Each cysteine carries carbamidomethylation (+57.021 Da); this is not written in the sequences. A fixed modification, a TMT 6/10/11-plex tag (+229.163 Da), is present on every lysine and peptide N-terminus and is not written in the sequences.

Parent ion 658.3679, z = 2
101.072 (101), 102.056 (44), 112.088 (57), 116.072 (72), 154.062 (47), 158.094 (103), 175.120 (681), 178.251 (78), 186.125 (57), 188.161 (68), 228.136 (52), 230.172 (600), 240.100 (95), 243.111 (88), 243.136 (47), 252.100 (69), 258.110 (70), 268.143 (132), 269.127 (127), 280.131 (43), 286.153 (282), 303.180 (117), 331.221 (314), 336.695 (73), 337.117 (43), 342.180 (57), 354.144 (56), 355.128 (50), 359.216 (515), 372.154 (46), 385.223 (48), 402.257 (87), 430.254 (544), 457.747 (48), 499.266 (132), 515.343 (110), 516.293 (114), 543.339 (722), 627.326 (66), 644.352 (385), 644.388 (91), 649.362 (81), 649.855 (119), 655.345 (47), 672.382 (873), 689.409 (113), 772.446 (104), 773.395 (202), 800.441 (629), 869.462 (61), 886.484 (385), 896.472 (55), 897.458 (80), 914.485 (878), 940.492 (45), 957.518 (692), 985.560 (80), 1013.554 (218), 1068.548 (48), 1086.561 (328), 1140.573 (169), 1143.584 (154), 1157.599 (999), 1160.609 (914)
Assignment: EALEQNVQR
How sure: 0.99
PTMs: only the fixed ones; Precursor mass error: +8.9 ppm; Bond coverage: 8 of 8; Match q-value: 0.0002; Protein match: Aminotransferase class IV (Dhaf_4442, B8FVP5); Species: Desulfitobacterium hafniense; Order not fixed by the main ion series: none
Ion assignments: 175.120 -> y1 | 303.180 -> y2 | 516.293 -> y4 | 644.352 -> y5 | 773.395 -> y6 | 886.484 -> y7 | 957.518 -> y8 | 359.216 -> b1 | 430.254 -> b2 | 543.339 -> b3 | 672.382 -> b4 | 800.441 -> b5 | 914.485 -> b6 | 1013.554 -> b7 | 158.094 -> y1-NH3 | 286.153 -> y2-NH3 | 385.223 -> y3-NH3 | 499.266 -> y4-NH3 | 627.326 -> y5-NH3 | 869.462 -> y7-NH3 | 940.492 -> y8-NH3 | 896.472 -> b6-H2O | 897.458 -> b6-NH3 | 331.221 -> a1 | 402.257 -> a2 | 515.343 -> a3 | 644.388 -> a4 | 772.446 -> a5 | 985.560 -> a7 | 649.362 -> parent-H2O++ | 649.855 -> parent-NH3++ | 228.136 -> internal-VQ | 240.100 -> internal-EQ-H2O | 243.111 -> internal-QN | 243.136 -> internal-LE | 258.110 -> internal-EQ | 342.180 -> internal-QNV | 354.144 -> internal-EQN-H2O | 372.154 -> internal-EQN | 101.072 -> immonium Q | 102.056 -> immonium E | 112.088 -> immonium R-NH3 | 230.172 -> cleaved tag

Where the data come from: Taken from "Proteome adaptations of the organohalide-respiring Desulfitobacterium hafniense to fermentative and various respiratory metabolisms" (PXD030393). The material is from Desulfitobacterium hafniense DCB-2. Desulfitobacterium hafniense strain DCB-2 was grown in six conditions (pyruvate fermentation and five respiratory combinations of electron donors: pyruvate, lactate, H2; and acceptors: fumarate, the organohalide 3-chloro-4-hydroxyphenylacetate) to identify proteins linked to each energy metabolism. Triplicate cultures (18 samples) were split over two TMT10plex sets with a pooled bridge channel, each set fractionated into 12 OFF-Gel fractions. Experimental condition: strain: DCB-2; material: cells; extract: OFF-Gel peptide fraction; fraction: 02. Proteolysis was carried out with trypsin. Mass spectrometer: Orbitrap Fusion Lumos. Fragmentation method: HCD.